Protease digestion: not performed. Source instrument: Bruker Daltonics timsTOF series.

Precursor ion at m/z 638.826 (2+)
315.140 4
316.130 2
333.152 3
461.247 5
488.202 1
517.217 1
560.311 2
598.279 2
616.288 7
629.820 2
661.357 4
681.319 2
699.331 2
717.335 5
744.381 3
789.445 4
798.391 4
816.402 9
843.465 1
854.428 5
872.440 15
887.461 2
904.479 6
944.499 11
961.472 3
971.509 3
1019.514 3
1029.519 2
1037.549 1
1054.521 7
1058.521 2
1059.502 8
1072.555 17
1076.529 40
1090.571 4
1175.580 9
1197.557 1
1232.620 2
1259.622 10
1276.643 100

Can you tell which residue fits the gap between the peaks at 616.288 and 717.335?
The residue mass of threonine (T) is 101.048, which matches the gap of 101.047.

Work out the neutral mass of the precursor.
1275.637 Da; that is (m/z − 1.00728) times 2.

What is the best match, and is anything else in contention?
TVGDDKTVKQW
Confidence in the match: 0.99

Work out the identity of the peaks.
1276.643: precursor, 1076.529: y9, 1072.555: b10, 944.499: b9, 816.402: b8, 1175.580: y10, 1059.502: y9-NH3, 616.288: b6, 904.479: y7, 717.335: b7, 461.247: y3, 798.391: b8-H2O, 661.357: y5, 789.445: y6, 315.140: y2-H2O, 1019.514: y8, 333.152: y2, 598.279: b6-H2O, 699.331: b7-H2O, 629.820: precursor-H2O²⁺, 560.311: y4, 316.130: y2-NH3, 1058.521: y9-H2O, 887.461: y7-NH3

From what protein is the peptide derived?
DDB1- and CUL4-associated factor 13 (DCAF13, Q9NV06), residues 126 to 136.